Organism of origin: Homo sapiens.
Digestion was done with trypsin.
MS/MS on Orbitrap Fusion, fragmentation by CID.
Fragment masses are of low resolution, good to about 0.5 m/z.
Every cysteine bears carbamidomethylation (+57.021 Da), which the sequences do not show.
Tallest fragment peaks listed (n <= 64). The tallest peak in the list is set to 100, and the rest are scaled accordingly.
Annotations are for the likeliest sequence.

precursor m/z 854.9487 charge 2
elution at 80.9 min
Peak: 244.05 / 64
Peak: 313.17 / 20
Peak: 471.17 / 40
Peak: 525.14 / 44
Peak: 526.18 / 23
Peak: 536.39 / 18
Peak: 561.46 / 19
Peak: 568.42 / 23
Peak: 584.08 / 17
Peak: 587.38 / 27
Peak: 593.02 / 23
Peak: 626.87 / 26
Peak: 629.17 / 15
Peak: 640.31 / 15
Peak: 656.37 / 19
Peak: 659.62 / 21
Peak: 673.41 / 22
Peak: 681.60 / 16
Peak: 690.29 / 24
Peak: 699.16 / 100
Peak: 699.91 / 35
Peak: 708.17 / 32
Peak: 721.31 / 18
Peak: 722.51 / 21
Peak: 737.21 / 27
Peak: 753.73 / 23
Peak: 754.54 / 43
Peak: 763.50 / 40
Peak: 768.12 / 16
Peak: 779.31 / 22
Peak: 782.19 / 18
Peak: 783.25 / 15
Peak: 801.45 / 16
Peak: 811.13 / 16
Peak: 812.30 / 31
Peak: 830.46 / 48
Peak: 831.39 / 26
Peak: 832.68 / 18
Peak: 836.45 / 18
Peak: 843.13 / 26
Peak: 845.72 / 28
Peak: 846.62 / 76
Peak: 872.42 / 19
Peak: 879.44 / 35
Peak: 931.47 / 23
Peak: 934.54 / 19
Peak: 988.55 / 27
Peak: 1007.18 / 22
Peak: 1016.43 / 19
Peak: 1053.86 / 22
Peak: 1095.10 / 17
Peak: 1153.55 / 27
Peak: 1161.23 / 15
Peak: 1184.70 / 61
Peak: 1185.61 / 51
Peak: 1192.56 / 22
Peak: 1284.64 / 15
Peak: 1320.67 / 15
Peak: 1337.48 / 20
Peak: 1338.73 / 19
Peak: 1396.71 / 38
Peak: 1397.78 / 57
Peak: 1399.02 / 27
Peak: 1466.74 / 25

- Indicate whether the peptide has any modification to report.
  Nope.

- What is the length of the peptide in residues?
  16 amino acid residues.

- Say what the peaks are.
  y2 at 244.05, b3 at 313.17, b5 at 525.14, y11^2+ at 593.02, y13^2+ at 699.16, b7 at 721.31, y7 at 830.46, y7 isotope at 831.39, b9 at 879.44, y8 at 931.47, y9 at 988.55, y11 at 1184.70, y11 isotope at 1185.61, b13-17 at 1320.67, y13 at 1396.71

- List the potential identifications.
  1) SPQPDPVGTPTIFKPQ	99%

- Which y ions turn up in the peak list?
  y2, y7, y8, y9, y11 and y13.

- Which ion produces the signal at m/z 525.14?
  m/z 525.14 corresponds to b5, i.e. the first 5 residues (SPQPD), charge 1+.